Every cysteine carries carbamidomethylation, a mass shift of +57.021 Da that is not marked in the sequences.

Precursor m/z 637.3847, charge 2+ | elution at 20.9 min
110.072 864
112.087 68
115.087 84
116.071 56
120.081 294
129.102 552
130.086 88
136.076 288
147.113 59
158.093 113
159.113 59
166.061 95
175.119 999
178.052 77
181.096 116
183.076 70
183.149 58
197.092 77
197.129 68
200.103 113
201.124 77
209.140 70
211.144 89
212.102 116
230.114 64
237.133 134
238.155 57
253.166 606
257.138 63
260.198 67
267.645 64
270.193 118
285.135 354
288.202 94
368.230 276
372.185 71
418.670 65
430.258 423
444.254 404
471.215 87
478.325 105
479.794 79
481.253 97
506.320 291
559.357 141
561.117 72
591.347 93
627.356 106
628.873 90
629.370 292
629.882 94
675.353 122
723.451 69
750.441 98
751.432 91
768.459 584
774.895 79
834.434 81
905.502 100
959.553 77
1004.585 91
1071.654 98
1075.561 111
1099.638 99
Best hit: IRVHPFHVLR (99%)
Modifications: none | Elemental formula: C60H96N20O11 | Theoretical neutral mass: 1272.7567 Da | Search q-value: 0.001 | Measured neutral mass: 1272.755 Da | Order not fixed by the main ion series: I1-R2, P5-F6
Assignments: 175.119 [y1]; 288.202 [y2]; 768.459 [y6]; 905.502 [y7]; 1004.585 [y8]; 270.193 [b2]; 506.320 [b4]; 750.441 [b6]; 444.254 [b7 2+]; 1099.638 [b9]; 158.093 [y1-NH3]; 751.432 [y6-NH3]; 253.166 [b2-NH3]; 478.325 [a4]; 1071.654 [a9]; 628.873 [precursor-NH3 2+]; 209.140 [internal-VH-CO]; 237.133 [internal-VH]; 257.138 [internal-FH-CO]; 285.135 [internal-FH]; 481.253 [internal-VHPF]; 110.072 [imm(H)]; 112.087 [imm(R-NH3)]; 120.081 [imm(F)]

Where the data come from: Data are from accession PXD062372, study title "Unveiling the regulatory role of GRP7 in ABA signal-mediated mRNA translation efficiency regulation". Source species: Arabidopsis thaliana. Sample conditions: material: seedlings, 3 days old; strain: Col-0; genotype: pACTIN2::FLAG-eL18y transgenic; extract: anti-FLAG immunoprecipitate; method: in-gel digest, nanoLC-MS/MS Q Exactive. Proteolysis was carried out with trypsin. Which fragmentation method? HCD.